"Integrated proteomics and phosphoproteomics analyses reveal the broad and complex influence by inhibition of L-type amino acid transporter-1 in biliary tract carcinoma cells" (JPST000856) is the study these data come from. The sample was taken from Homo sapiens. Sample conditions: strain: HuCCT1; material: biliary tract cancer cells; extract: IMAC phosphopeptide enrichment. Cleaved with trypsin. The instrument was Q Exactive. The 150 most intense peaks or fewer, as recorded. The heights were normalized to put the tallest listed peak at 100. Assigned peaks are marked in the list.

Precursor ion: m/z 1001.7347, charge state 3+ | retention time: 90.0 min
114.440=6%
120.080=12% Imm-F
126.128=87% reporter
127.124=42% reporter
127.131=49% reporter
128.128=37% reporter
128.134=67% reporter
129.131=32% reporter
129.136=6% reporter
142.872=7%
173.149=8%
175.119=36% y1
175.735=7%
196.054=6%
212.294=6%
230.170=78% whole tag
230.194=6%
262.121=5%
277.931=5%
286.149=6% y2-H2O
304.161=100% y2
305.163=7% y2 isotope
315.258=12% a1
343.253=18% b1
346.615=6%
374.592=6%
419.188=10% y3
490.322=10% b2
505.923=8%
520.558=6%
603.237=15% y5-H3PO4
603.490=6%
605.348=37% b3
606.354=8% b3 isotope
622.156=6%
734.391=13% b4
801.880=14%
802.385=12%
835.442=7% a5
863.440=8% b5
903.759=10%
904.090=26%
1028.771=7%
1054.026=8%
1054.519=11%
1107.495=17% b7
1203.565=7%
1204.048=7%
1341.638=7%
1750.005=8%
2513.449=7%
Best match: [TMT6plex]-LFDEEEDS[Phospho]S[Phospho]EK[TMT6plex]LFDDS[Phospho]DER
Estimated confidence: 0.90
Modifications: a TMT 6/10/11-plex tag on the N-terminus, phosphorylation on S8, phosphorylation on S9, a TMT 6/10/11-plex tag on K11 and phosphorylation on S16 | Calculated monoisotopic mass: 3002.1802 Da | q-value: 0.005 | Taxon: Homo sapiens | Observed mass: 3002.182 Da